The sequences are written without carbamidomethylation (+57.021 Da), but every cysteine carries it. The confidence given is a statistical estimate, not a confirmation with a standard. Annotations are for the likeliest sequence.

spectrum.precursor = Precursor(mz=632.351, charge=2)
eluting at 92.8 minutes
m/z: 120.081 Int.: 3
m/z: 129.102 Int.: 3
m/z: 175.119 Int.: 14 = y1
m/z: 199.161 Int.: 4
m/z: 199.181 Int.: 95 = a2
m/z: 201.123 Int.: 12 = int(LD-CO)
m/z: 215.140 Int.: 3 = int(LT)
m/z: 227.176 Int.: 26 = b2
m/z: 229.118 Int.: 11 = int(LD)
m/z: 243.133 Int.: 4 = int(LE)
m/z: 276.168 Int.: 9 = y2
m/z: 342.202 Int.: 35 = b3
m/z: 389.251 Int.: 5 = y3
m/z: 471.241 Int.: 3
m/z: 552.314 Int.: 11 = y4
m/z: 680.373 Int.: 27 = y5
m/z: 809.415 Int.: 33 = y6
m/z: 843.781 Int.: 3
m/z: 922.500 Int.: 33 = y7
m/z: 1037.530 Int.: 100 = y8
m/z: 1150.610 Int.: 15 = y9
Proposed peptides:
  LLDLEQYLTR, probability 99%
Mods: none; Formula: C57H94N14O18; Theoretical neutral mass: 1262.6871 Da; Share of listed intensity explained: 96%; Bonds covered: 9 of 9; Order taken from the database: none

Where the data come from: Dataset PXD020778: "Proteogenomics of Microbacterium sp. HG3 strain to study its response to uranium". Sample from Microbacterium sp. Experimental condition: strain: HG3. Enzyme: trypsin. Analysis was carried out on Q Exactive HF.